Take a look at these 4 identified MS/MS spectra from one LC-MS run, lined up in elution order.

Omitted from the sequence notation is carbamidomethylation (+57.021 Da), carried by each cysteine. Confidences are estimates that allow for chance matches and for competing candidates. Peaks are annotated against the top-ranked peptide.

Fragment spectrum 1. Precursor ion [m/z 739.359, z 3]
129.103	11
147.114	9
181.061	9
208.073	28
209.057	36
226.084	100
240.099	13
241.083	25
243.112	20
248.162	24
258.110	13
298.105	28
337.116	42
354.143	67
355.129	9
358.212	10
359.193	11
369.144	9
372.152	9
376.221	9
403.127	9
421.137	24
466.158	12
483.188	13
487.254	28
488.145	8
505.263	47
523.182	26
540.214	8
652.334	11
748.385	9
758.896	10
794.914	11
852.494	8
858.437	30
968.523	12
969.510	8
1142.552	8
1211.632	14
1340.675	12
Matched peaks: {"y1 +K": 147.114, "y2 +T": 248.162, "y3 +Q": 376.221, "y4 +E": 505.263, "y6 +KD": 748.385, "y11^2+": 652.334, "y13^2+ +NV": 758.896, "y16^2+ +GAA": 858.437, "b3 +ENQ": 372.152, "y1-18": 129.103, "y3-18": 358.212, "y3-17": 359.193, "y4-18": 487.254, "b2-18": 226.084, "b3-18": 354.143, "b3-17": 355.129, "b4-18": 483.188, "b5-18": 540.214, "internal QE-18": 240.099, "internal QE": 258.110}
Proposed peptide: ENQEGAANVNVRGEKDEQTK, probable

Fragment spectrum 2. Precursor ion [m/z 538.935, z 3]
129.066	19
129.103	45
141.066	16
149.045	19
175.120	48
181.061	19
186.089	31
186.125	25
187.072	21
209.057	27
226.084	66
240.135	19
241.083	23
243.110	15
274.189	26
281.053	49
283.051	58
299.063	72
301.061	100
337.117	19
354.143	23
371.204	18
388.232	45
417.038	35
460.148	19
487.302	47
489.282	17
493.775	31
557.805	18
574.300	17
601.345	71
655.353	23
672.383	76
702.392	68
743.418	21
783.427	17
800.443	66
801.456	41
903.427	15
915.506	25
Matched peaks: {"y4": 489.282, "y6 +NV": 702.392, "y7 +V": 801.456, "y8 +N": 915.506, "y9^2+ +A": 493.775, "y11^2+ +GA": 557.805, "y1-18": 129.103, "b2-18": 226.084, "b3-18": 354.143}
Proposed peptide: ENQEGAANVNVRGEK, probable

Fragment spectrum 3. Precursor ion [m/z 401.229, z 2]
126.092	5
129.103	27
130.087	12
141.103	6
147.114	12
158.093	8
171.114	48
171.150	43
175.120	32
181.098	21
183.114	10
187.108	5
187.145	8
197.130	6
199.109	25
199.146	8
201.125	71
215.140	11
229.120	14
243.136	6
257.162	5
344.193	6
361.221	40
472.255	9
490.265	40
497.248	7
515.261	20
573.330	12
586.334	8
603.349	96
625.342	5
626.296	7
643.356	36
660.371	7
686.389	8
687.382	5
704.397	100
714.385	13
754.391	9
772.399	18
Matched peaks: {"y1 +R": 175.120, "y3 +SV": 361.221, "y4 +E": 490.265, "y5 +L": 603.349, "y6 +T": 704.397, "b2 +PT": 199.109, "y1-17": 158.093, "y2-17": 257.162, "y3-17": 344.193, "y4-18": 472.255, "y6-18": 686.389, "b2-18": 181.098, "a2": 171.114, "internal SV": 187.108, "internal TL-28": 187.145, "internal TL-18": 197.130, "internal TL": 215.140, "internal LE": 243.136}
Proposed peptide: PTLESVR, secure

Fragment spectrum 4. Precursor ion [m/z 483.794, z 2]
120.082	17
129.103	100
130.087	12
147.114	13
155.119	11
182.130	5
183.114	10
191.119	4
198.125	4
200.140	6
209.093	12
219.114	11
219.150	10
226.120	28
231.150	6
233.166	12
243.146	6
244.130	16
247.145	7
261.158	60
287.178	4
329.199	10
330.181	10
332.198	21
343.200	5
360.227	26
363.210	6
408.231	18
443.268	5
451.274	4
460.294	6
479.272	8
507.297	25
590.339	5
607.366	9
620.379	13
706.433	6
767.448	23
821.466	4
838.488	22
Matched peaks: {"y1 +K": 147.114, "y2 +N": 261.158, "y3 +V": 360.227, "y4 +F": 507.297, "y5 +L": 620.379, "y6 +F": 767.448, "y7 +A": 838.488, "b2 +KA": 200.140, "b4 +FL": 460.294, "b5 +F": 607.366, "b6 +V": 706.433, "y1-18": 129.103, "y1-17": 130.087, "y2-18": 243.146, "y2-17": 244.130, "y3-17": 343.200, "y7-17": 821.466, "b2-18": 182.130, "b2-17": 183.114, "b3-18": 329.199, "b3-17": 330.181, "b4-17": 443.268, "b5-17": 590.339, "internal AF-28": 191.119, "internal AF": 219.114, "internal FV-28": 219.150, "internal FV": 247.145, "internal AFL": 332.198, "internal FLF": 408.231, "imm(F)": 120.082}
Proposed peptide: KAFLFVNK, secure

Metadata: In terms of species, the sample is from Homo sapiens. Digestion enzyme: trypsin. Peptides were fragmented with HCD.